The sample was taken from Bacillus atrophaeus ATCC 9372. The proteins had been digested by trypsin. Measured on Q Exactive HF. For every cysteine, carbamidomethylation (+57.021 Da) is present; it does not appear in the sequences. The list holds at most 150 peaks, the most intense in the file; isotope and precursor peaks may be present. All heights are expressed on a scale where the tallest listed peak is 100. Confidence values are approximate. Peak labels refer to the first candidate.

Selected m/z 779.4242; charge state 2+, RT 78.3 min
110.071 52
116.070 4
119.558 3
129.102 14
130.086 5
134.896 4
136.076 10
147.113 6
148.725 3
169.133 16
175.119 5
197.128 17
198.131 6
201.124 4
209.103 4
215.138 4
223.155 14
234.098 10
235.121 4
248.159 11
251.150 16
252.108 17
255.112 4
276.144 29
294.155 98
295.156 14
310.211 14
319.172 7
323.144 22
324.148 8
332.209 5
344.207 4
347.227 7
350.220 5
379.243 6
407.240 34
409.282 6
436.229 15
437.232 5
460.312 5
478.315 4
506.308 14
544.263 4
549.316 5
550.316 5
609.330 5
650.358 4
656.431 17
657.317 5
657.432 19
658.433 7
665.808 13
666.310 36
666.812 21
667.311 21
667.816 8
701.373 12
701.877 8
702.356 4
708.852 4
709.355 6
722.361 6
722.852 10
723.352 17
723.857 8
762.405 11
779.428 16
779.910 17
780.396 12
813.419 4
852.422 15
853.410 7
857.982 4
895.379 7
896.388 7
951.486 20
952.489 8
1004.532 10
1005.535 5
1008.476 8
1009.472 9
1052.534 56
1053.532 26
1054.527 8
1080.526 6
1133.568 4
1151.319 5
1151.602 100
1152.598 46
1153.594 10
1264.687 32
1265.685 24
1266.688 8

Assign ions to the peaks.
110.071 imm(H), 129.102 a2, 136.076 imm(Y), 175.119 y1, 201.124 int VT, 223.155 int HI-CO, 251.150 int HI, 276.144 b3-H2O, 294.155 b3, 295.156 b3 isotope, 350.220 int VHI, 379.243 a4, 407.240 b4, 478.315 a5, 506.308 b5, 609.330 y5, 701.373 y12++, 701.877 y12++ isotope, 852.422 y7, 951.486 y8, 952.489 y8 isotope, 1052.534 y9, 1053.532 y9 isotope, 1054.527 y9 2nd isotope, 1151.602 y10, 1152.598 y10 isotope, 1153.594 y10 2nd isotope, 1264.687 y11, 1265.685 y11 isotope, 1266.688 y11 2nd isotope

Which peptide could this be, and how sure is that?
GVHIVTVNEYLASR [secure, 99%]